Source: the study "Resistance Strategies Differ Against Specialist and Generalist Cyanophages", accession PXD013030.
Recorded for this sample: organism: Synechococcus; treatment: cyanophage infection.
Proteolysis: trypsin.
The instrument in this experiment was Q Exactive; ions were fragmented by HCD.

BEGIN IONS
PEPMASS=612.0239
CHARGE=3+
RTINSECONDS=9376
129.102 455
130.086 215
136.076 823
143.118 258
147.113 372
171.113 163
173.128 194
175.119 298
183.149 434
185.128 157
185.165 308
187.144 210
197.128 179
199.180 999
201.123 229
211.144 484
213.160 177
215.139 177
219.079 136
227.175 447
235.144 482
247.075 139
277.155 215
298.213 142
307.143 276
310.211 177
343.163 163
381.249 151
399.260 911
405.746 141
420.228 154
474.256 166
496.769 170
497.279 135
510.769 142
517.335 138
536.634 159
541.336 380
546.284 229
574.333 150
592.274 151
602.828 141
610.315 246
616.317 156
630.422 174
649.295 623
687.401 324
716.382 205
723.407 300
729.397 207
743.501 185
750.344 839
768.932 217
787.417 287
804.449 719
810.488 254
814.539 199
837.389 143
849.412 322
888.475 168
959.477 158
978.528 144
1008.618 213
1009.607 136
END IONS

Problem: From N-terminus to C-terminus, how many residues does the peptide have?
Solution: Its length is 17 residues.

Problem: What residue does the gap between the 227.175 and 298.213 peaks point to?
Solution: The gap is 71.038, which matches alanine (A), residue mass 71.037.

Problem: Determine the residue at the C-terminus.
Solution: Lysine (K).

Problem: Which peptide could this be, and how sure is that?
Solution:
1. LIAYHEVGHALIGTLVK: firm

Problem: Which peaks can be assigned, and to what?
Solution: {"y1": 147.113, "y5": 517.335, "y6": 630.422, "y7": 743.501, "y8": 814.539, "y10": 1008.618, "y13^2": 687.401, "y14^2": 768.932, "y15^2": 804.449, "y15^3": 536.634, "y16^3": 574.333, "b2": 227.175, "b3": 298.213, "b9^2": 510.769, "b10^2": 546.284, "b11^2": 602.828, "y1-H2O": 129.102, "y1-NH3": 130.086, "y8-NH3^2": 399.260, "b14-H2O^2": 729.397, "a2": 199.180, "imm. Y": 136.076}